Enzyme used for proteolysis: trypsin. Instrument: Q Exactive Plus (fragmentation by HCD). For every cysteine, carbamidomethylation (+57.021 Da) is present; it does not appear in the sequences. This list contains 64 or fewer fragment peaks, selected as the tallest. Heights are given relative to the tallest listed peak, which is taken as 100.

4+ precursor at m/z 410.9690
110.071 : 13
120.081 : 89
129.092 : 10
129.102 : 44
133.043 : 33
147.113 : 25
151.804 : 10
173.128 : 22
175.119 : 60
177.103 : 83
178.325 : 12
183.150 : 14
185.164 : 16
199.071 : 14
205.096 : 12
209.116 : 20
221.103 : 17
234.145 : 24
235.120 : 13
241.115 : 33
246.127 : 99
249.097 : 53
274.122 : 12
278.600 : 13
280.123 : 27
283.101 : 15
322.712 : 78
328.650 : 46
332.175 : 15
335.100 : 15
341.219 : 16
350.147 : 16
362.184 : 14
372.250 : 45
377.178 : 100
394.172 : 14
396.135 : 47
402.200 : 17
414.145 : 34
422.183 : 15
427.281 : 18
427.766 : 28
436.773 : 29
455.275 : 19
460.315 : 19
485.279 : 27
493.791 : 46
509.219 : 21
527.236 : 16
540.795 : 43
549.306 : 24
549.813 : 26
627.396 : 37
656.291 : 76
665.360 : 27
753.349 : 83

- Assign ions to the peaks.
  175.119: y1; 322.712: y5²⁺; 372.250: y6²⁺; 436.773: y7²⁺; 493.791: y8²⁺; 414.145: b3; 527.236: b4; 427.281: y3-NH3; 627.396: y5-NH3; 427.766: y7-H2O²⁺; 485.279: y8-NH3²⁺; 549.306: y9-NH3²⁺; 249.097: b2-H2O; 350.147: b3-CH4SO; 396.135: b3-H2O; 509.219: b4-H2O; 110.071: imm H

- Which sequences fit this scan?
    EHM(+15.99)IQNEVSILRR, 0.99